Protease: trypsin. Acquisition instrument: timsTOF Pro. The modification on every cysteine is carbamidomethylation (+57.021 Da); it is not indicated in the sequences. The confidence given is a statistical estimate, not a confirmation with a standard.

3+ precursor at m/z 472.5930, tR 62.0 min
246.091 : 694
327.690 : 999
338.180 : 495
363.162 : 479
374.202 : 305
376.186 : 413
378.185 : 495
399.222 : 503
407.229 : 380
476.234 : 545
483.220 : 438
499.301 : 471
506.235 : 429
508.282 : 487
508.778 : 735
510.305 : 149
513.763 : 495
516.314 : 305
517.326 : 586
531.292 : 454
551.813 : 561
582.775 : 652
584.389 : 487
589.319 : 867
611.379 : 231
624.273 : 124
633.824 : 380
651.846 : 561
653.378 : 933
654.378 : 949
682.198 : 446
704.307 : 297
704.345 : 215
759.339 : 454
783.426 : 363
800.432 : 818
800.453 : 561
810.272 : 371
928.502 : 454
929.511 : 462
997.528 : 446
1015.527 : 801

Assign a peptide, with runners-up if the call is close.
{"ISSISQFHDLLR": "99%"}

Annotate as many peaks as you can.
516.314 [y4]; 651.846 [y11^2]; 653.378 [y5]; 783.426 [y6-NH3]; 800.432 [y6]; 928.502 [y7]; 929.511 [y7 isotope]; 997.528 [y8-H2O]; 1015.527 [y8]

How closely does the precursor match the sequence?
Against the calculated m/z of 472.5929, the error is +0.2 ppm.

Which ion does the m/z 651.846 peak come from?
m/z 651.846 represents y11^2, namely the last 11 residues (SSISQFHDLLR), charge 2+.

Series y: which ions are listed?
y4, y5, y6, y7, y8 and y11.